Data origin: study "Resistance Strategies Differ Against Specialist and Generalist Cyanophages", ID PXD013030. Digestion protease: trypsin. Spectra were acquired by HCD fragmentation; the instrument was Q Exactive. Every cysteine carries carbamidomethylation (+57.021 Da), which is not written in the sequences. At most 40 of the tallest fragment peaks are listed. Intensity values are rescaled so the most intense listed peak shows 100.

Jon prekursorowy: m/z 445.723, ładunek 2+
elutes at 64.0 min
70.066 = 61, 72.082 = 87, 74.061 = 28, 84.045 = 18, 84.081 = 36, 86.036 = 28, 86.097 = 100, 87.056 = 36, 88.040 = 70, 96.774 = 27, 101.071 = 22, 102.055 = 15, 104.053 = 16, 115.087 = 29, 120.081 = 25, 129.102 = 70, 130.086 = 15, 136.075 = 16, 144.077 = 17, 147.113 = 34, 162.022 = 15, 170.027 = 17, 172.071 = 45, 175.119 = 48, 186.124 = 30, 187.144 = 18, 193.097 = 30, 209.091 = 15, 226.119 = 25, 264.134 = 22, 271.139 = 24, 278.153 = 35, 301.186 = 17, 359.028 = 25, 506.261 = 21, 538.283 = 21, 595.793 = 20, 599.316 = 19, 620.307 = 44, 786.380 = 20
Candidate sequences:
1) NGVNVEMK, almost certain, 99%
Formula: C36H63N11O13S; Calculated monoisotopic mass: 889.4328 Da; Explained intensity: 41%; Neutral mass: 889.431 Da; Order not shown by the fragments: N1-G2, V5-E6
Identified fragments: imm. V at 72.082, imm. E-H2O at 84.045, imm. K-NH3 at 84.081, a1 at 87.056, imm. E at 102.055, imm. M at 104.053, y1-H2O at 129.102, y1-NH3 at 130.086, a2 at 144.077, y1 at 147.113, b2 at 172.071, b3 at 271.139, y2 at 278.153, y4 at 506.261, y5 at 620.307